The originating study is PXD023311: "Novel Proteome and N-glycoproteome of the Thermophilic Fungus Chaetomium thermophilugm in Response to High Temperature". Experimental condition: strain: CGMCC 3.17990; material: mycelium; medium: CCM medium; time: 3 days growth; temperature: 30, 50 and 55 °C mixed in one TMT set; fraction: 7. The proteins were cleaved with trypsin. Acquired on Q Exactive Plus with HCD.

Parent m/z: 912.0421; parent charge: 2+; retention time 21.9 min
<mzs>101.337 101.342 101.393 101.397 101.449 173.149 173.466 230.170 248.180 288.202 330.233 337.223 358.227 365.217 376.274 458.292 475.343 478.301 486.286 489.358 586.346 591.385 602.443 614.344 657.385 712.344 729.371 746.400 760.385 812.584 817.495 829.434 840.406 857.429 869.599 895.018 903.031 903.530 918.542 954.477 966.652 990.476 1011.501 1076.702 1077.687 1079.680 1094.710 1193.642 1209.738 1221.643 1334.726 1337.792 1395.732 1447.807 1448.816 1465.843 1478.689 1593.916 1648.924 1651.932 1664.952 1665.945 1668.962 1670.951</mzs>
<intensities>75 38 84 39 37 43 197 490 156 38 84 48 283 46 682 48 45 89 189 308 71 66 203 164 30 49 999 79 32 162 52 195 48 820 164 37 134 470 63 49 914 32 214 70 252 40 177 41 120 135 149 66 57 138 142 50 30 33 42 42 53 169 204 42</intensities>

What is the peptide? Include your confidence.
{"(+229.16)-QQQDQPGPLLIK(+229.16)": "almost certain, 99%"}

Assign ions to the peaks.
376.27 (y1 +K(+229.16)); 489.36 (y2 +I); 602.44 (y3 +L); 812.58 (y5 +PL); 869.60 (y6 +G); 966.65 (y7 +P); 1094.71 (y8 +Q); 1209.74 (y9 +D); 1337.79 (y10 +Q); 1465.84 (y11 +Q); 358.23 (b1 +(+229.16)-Q); 486.29 (b2 +Q); 614.34 (b3 +Q); 729.37 (b4 +D); 857.43 (b5 +Q); 954.48 (b6 +P); 1011.50 (b7 +G); 1221.64 (b9 +PL); 1334.73 (b10 +L); 1447.81 (b11 +I); 1077.69 (y8-NH3); 1448.82 (y11-NH3); 712.34 (b4-NH3); 840.41 (b5-NH3); 330.23 (a1); 458.29 (a2); 586.35 (a3); 829.43 (a5); 1193.64 (a9); 903.03 (precursor-H2O(2+)); 903.53 (precursor-NH3(2+)); 365.22 (internal-PGPL); 478.30 (internal-PGPLL); 591.39 (internal-PGPLLI); 230.17 (intact tag)

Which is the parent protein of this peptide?
Deoxyuridine 5'-triphosphate nucleotidohydrolase (CTHT_0061030, G0SF72, Chaetomium thermophilum), residues 48 to 59.

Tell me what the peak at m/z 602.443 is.
m/z 602.443 is identified as y3, representing the last 3 residues (LIK), charge 1+.